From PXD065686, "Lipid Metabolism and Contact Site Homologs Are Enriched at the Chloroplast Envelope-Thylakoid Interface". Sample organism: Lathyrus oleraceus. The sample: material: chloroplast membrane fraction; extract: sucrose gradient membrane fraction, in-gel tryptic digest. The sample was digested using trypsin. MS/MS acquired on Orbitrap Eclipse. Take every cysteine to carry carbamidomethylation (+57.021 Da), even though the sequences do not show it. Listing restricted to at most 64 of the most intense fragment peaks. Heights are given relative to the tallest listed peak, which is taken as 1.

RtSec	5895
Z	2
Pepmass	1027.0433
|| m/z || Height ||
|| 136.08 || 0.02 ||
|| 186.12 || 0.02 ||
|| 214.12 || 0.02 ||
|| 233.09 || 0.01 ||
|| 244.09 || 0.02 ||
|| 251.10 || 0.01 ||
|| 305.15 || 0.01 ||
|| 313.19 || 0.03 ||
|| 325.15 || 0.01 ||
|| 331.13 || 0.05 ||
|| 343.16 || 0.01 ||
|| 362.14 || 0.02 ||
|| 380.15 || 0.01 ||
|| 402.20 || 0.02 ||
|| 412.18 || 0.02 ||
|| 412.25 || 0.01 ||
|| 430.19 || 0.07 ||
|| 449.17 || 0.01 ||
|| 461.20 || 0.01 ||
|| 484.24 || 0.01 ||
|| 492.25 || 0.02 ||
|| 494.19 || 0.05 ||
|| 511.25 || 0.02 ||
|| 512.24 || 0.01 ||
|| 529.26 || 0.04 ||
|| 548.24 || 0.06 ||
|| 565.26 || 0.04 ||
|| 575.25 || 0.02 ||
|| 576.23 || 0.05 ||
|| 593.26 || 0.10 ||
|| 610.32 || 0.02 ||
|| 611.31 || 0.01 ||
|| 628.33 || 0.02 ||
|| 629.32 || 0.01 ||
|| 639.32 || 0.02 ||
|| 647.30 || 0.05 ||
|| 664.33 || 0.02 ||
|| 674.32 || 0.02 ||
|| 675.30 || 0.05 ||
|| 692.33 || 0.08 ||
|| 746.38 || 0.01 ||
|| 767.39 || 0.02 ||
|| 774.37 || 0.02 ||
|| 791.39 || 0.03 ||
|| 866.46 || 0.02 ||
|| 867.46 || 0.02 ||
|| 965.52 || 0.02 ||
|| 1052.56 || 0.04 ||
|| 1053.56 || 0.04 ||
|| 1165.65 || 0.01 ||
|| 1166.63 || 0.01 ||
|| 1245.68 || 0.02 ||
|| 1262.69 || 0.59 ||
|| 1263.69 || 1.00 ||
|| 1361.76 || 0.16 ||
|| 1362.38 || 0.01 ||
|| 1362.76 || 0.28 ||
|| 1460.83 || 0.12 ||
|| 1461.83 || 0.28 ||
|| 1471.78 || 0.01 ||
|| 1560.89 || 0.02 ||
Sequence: YSENVVVPISVVQFGPYR
How sure: 99%
Other contenders: n/a
Formula: C96H145N23O27 | Calculated monoisotopic mass: 2052.0680 Da | Matched intensity: 48% | Backbone bonds with an ion: 13 of 17 | Species: Pisum sativum | Precursor neutral mass: 2052.072 Da | Residues whose order the peaks leave open: Y1-S2, G15-R18
Peak annotations: 492.25 is y4, 639.32 is y5 +F, 767.39 is y6 +Q, 866.46 is y7 +V, 965.52 is y8 +V, 1052.56 is y9 +S, 1165.65 is y10 +I, 1262.69 is y11 +P, 1361.76 is y12 +V, 1460.83 is y13 +V, 251.10 is b2 +YS, 380.15 is b3 +E, 494.19 is b4 +N, 593.26 is b5 +V, 692.33 is b6 +V, 791.39 is b7 +V, 1245.68 is y11-NH3, 233.09 is b2-H2O, 362.14 is b3-H2O, 575.25 is b5-H2O, 576.23 is b5-NH3, 674.32 is b6-H2O, 675.30 is b6-NH3, 774.37 is b7-NH3, 565.26 is a5, 664.33 is a6, 313.19 is NVV internal, 325.15 is ENV-H2O internal, 331.13 is SEN internal, 343.16 is ENV internal, 412.25 is NVVV internal, 430.19 is SENV internal, 136.08 is Y immonium, 867.46 is y7 13C, 1053.56 is y9 13C